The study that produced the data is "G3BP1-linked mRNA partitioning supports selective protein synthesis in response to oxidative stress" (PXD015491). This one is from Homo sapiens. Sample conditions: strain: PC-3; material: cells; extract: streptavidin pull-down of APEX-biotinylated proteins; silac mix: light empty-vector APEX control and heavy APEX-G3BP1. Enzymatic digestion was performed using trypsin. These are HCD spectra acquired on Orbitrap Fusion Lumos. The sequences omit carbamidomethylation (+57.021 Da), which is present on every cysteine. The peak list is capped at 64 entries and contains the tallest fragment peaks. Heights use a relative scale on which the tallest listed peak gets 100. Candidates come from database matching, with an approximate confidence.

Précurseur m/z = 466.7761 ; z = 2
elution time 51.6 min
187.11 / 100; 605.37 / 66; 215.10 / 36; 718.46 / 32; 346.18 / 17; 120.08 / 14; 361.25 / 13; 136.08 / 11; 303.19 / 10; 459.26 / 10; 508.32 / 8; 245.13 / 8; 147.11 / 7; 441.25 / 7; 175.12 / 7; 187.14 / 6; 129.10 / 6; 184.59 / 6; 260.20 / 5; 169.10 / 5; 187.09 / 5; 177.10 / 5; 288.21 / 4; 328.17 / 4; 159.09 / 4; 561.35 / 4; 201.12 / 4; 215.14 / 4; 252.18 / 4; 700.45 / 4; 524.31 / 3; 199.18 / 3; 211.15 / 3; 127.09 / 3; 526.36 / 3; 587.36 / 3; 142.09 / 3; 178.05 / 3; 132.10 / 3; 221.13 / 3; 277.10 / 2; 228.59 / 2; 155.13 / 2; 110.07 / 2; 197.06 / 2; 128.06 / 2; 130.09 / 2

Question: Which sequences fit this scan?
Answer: {"DVLPFTLK": "very strong, 99%"}

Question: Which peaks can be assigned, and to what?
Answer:
  187.11 a2
  605.37 y5
  215.10 b2
  718.46 y6
  346.18 int PFT
  120.08 imm. F
  361.25 y3
  303.19 y5++
  459.26 int LPFT
  508.32 y4
  245.13 int PF
  147.11 y1
  129.10 y1-H2O
  260.20 y2
  328.17 int PFT-H2O
  700.45 y6-H2O
  211.15 int LP
  587.36 y5-H2O
  130.09 y1-NH3

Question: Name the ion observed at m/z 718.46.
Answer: The ion observed at m/z 718.46 is y6. It represents the last 6 residues (LPFTLK), charge 1+.

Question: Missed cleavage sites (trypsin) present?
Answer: There are none.

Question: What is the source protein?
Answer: Ras and Rab interactor 2 (RIN2, Q8WYP3), residues 180 to 187.